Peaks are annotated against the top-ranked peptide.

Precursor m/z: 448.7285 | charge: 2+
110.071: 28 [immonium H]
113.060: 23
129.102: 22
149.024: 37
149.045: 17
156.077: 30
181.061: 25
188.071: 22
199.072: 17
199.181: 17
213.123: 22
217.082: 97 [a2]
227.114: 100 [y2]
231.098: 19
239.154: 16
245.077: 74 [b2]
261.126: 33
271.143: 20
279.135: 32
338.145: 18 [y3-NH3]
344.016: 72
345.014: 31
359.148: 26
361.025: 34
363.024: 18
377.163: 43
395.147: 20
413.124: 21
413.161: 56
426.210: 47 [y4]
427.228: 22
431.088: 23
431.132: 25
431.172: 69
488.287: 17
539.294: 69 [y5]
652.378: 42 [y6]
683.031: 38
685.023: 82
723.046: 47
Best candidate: DELLAQHA
Certainty: confident, 99%
Chemical formula: C38H61N11O14 | Calculated monoisotopic mass: 895.4399 Da | Share of listed intensity explained: 32% | Backbone bonds with an ion: 4 of 7 | Species: Homo sapiens | Order taken from the database: D1-E2, A5-Q6, H7-A8

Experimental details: The specimen is from Homo sapiens. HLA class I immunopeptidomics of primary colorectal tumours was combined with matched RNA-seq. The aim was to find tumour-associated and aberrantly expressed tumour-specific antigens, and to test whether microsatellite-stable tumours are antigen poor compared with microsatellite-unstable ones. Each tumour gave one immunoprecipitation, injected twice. Recorded for this sample: material: primary tumor tissue (large intestine); clinical group: colorectal adenocarcinoma; extract: HLA class I peptides (W6/32 immunoprecipitation). The peptides were measured without protease digestion. Spectrometer: Orbitrap Ascend.